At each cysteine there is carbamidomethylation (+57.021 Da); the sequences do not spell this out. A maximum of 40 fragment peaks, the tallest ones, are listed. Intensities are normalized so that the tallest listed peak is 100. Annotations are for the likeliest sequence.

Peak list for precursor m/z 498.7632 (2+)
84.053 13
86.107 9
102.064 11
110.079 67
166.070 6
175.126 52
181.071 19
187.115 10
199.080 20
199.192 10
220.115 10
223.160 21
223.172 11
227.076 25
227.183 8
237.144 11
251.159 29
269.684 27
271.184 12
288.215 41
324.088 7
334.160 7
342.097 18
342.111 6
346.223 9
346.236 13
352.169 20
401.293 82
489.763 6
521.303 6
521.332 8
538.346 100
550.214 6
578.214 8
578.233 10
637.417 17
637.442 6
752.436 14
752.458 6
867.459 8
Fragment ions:
  401.293 y3 +LLR
  538.346 y4 +H
  637.417 y5 +V
  752.436 y6 +D
  867.459 y7 +D
  342.097 b3-H2O
  578.214 b5-H2O
  489.763 precursor-H2O++
Top candidate: EDDVHLLR (prob. 99%)
Mods: none; Bonds covered: 5 of 7; Species: Helicobacter pylori; Observed mass: 995.512 Da

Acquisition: The sample: organism: Helicobacter pylori. Protein digestion was performed with trypsin.